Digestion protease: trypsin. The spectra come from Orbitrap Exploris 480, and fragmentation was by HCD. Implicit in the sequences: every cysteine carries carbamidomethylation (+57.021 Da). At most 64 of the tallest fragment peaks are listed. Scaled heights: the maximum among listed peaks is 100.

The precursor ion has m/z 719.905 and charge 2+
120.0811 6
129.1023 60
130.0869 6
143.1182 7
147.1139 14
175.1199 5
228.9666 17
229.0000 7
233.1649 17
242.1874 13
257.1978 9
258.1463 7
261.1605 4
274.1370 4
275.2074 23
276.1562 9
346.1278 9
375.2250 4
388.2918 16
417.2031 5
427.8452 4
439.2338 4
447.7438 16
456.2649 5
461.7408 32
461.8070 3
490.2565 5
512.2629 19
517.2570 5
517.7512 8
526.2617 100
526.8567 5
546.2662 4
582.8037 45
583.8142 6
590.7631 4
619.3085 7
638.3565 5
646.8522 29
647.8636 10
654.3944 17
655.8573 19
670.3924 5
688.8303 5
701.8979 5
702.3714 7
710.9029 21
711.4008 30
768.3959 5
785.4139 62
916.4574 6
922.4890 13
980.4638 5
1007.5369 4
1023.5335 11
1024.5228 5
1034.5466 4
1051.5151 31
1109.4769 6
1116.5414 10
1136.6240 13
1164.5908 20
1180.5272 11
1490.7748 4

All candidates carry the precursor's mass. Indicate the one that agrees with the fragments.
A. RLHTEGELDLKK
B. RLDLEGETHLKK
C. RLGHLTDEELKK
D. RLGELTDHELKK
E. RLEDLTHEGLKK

D (RLGELTDHELKK). Matched b and y ion counts: 8 for A, 8 for B, 10 for C, 12 for D and 9 for E.

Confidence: 99%
Assigned peaks:
mz,ion
129.10,y1-H2O
130.09,y1-NH3
147.11,y1
242.19,int(LK)
257.20,y2-H2O
275.21,y2
388.29,y3
439.23,b4-NH3
461.74,b8^2+
517.26,b9-H2O^2+
517.75,b9-NH3^2+
526.26,b9^2+
582.80,b10^2+
646.85,b11^2+
654.39,y5
670.39,b6
710.90,precursor-H2O^2+
711.40,precursor-H2O^2+ isotope
768.40,b7-NH3
785.41,b7
1051.52,b9
1164.59,b10